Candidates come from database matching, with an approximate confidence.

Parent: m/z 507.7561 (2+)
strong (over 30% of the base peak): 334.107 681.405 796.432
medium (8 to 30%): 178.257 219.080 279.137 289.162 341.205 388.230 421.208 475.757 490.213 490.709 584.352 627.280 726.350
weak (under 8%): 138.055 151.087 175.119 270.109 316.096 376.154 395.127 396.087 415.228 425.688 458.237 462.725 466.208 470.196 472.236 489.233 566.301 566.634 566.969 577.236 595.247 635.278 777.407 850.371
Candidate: AM[Oxidation]DPPVVNR
Assignment confidence: 0.99
Other contenders: none in contention
Formula: C42H71N13O14S | Theoretical neutral mass: 1013.4964 Da | Share of listed intensity explained: 69% | Backbone bonds with an ion: 7 of 8 | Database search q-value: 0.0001 | Protein match: Trophinin (TRO, Q12816) | Observed mass: 1013.498 Da
Annotated peaks: 175.12 is y1, 219.08 is b2, 270.11 is b3-CH4SO, 289.16 is y2, 316.10 is b3-H2O, 334.11 is b3, 341.21 is y6++, 388.23 is y3, 472.24 is y8++, 475.76 is p-CH4SO++, 584.35 is y5, 627.28 is b6, 681.41 is y6, 726.35 is b7, 796.43 is y7

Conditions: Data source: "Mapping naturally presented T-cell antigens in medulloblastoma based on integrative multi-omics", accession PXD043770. Origin (species): Homo sapiens. Recorded for this sample: material: brain tumor tissue; clinical group: medulloblastoma; extract: HLA class I immunoprecipitation (W6/32). Keep in mind that nobody digested this sample with a protease before measuring it. Mass spectrometer: Orbitrap Fusion Lumos. Fragmentation method: CID.